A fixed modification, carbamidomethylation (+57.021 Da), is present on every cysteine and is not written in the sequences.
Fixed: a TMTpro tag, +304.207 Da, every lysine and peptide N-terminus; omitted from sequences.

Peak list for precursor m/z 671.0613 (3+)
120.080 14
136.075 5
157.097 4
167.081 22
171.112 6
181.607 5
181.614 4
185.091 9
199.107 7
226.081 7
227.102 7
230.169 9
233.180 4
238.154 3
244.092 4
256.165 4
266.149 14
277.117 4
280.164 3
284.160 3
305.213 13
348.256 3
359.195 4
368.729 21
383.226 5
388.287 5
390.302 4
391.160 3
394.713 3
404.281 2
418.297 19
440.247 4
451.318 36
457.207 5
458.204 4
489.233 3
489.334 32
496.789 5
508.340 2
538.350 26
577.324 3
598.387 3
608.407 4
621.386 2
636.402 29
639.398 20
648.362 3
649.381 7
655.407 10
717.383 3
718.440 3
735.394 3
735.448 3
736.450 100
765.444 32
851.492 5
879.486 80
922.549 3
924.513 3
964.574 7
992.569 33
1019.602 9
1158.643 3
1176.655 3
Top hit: LAFENLPSVPTSK, probability 99%
PTMs: only the fixed ones
Molecular formula: C80[13C]14H153N17[15N]4O26
Calculated monoisotopic mass: 2010.1647 Da
Error: -1.3 ppm
From protein: Spatacsin (SPG11, Q96JI7)
Residues: 1405-1417
Organism: Homo sapiens
Order not fixed by the main ion series: none
Identified fragments: 736.45 -> y4, 879.49 -> b5, 451.32 -> y1, 992.57 -> b6, 765.44 -> b4, 489.33 -> b2, 636.40 -> b3, 538.35 -> y2, 167.08 -> int. PS-H2O, 368.73 -> y4²⁺, 639.40 -> y3, 418.30 -> b1, 266.15 -> int. PSV-H2O, 120.08 -> imm. F, 305.21 -> tag ion, 185.09 -> int. PS, 1019.60 -> y7, 964.57 -> a6, 199.11 -> int. PT, 226.08 -> int. EN-H2O, 171.11 -> int. PT-CO, 851.49 -> a5, 277.12 -> int. FE, 390.30 -> a1, 608.41 -> a3, 244.09 -> int. EN, 157.10 -> int. PS-CO, 284.16 -> int. PSV, 1158.64 -> b8-H2O, 718.44 -> y4-H2O, 391.16 -> int. FEN, 922.55 -> y6, 1176.66 -> b8, 621.39 -> y3-H2O

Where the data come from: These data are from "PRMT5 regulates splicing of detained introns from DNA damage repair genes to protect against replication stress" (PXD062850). Sample from Homo sapiens. The sample: material: Merkel cell carcinoma cells. The digesting enzyme was trypsin. Acquisition: HCD on Orbitrap Eclipse.